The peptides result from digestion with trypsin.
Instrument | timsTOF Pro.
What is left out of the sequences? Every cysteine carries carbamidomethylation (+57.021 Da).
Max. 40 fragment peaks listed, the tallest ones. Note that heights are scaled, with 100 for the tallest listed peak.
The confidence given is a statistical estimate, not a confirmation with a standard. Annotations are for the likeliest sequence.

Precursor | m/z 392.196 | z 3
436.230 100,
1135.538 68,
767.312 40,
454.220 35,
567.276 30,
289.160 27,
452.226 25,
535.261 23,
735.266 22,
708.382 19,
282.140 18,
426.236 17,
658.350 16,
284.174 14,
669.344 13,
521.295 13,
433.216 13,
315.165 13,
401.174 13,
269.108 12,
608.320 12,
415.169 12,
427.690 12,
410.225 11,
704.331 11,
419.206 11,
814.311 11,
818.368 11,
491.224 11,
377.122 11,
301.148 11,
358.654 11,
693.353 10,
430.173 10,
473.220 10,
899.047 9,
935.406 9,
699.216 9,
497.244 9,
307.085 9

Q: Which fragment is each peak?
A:
289.160	y3
436.230	y4
567.276	y5
704.331	y6
818.368	y7
608.320	b5
419.206	y4-NH3
401.174	y7-NH3^2

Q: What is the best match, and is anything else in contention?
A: KLDNHMFGGR (near certain)

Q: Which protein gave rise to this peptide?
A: histidine kinase (SAMN05444388_10556, A0A1M5NLP8), residues 142 to 151 (not unique: other genes encoding it, 1).

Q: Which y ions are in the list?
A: y3, y4, y5, y6 and y7.

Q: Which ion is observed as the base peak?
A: The ion at m/z 436.230 is y4, corresponding to the last 4 residues (FGGR), charge 1+.